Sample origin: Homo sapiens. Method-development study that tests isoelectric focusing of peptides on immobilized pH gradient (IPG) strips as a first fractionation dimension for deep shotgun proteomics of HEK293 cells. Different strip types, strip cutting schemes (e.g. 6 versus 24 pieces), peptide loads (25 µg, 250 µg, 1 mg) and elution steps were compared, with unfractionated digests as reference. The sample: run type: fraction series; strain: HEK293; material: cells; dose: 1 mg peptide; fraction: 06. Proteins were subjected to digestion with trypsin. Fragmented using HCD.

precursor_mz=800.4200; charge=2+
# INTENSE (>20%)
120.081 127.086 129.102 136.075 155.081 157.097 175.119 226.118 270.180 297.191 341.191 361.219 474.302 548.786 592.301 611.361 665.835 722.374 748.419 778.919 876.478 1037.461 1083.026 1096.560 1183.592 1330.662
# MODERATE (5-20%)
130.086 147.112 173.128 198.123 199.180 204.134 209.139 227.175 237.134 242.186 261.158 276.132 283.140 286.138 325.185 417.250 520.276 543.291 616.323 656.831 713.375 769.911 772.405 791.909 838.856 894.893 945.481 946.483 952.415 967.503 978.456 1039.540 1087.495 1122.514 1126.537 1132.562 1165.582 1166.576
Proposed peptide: [Carbamyl]-LLFSGYQHHLSVR
ID confidence: 0.99
Close rivals: n/a
Elemental formula: C73H110N22O19
Monoisotopic mass: 1598.8318 Da
Precursor mass error: -3.9 ppm
Intensity explained: 63%
From protein: Ceroid-lipofuscinosis neuronal protein 6 (CLN6, Q9NWW5)
Location: 137-149
Taxon: Homo sapiens
Measured neutral mass: 1598.825 Da
Residues the ladder does not order: S11-V12
Peaks accounted for: 120.08 Imm-F, 129.10 a_1, 136.08 Imm-Y, 157.10 b_1, 175.12 y_1, 242.19 a_2, 261.16 internal LF, 270.18 b_2, 361.22 y_3, 417.25 b_3, 474.30 y_4, 520.28 y_8^2+, 543.29 b_5-H2O, 548.79 y_9^2+, 592.30 y_10^2+, 611.36 y_5, 656.83 y_11-H2O^2+, 665.84 y_11^2+, 722.37 y_12^2+, 748.42 y_6, 791.91 prec-NH3^2+, 876.48 y_7, 1039.54 y_8, 1096.56 y_9, 1126.54 b_9, 1165.58 y_10-H2O, 1166.58 y_10-NH3, 1183.59 y_10, 1330.66 y_11